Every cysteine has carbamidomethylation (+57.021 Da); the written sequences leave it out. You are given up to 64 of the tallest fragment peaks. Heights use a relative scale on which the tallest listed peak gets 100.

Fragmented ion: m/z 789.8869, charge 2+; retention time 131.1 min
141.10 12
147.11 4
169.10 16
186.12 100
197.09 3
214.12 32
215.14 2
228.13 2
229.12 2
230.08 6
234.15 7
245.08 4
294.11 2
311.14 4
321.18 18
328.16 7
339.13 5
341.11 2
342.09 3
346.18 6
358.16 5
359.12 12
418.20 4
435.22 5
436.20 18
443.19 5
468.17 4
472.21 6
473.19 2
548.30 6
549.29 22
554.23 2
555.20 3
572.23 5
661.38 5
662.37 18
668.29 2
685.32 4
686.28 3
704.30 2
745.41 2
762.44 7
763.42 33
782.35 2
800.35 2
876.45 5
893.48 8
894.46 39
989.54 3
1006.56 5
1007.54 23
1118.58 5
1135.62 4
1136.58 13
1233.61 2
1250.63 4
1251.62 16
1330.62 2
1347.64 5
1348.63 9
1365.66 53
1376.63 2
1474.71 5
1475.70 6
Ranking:
1) NVNDELMTLLN(deam)SSK, 98%
Mods: deamidation on N11 | Chemical formula: C65H111N17O26S | Calculated monoisotopic mass: 1577.7607 Da | Precursor error: -0.9 ppm | Protein: Iron-containing redox enzyme family protein (Bd2464, Q6MKD5) | Location: 6-19 | Residues the ladder does not order: N1-V2
Assigned peaks:
186.12 → a2+
1365.66 → y12+
894.46 → y8+
763.42 → y7+
214.12 → b2+
1007.54 → y9+
549.29 → y5+
436.20 → y4+
321.18 → y3+
662.37 → y6+
1251.62 → y11+
1136.58 → y10+
359.12 → internal NDE
1348.63 → y12-NH3+
328.16 → b3+
234.15 → y2+
230.08 → internal ND
472.21 → internal NDEL
346.18 → internal LMT
572.23 → b5+
1347.64 → y12-H2O+
1118.58 → y10-H2O+
443.19 → b4+
876.45 → y8-H2O+
358.16 → internal DEL
147.11 → y1+
311.14 → b3-NH3+
685.32 → b6+
418.20 → y4-H2O+
245.08 → internal DE
989.54 → y9-H2O+
197.09 → b2-NH3+
555.20 → b5-NH3+
215.14 → internal TL
668.29 → b6-NH3+
1233.61 → y11-H2O+
745.41 → y7-H2O+
229.12 → internal LN(deam)
341.11 → internal NDE-H2O
554.23 → b5-H2O+

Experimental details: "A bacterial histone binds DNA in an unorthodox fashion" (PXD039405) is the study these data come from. Sample details: organism: Bdellovibrio bacteriovorus; material: cells; extract: whole cell extract; method: Q Exactive, HCD, 120 min gradient. The digest was prepared with trypsin. MS/MS fragmentation: HCD.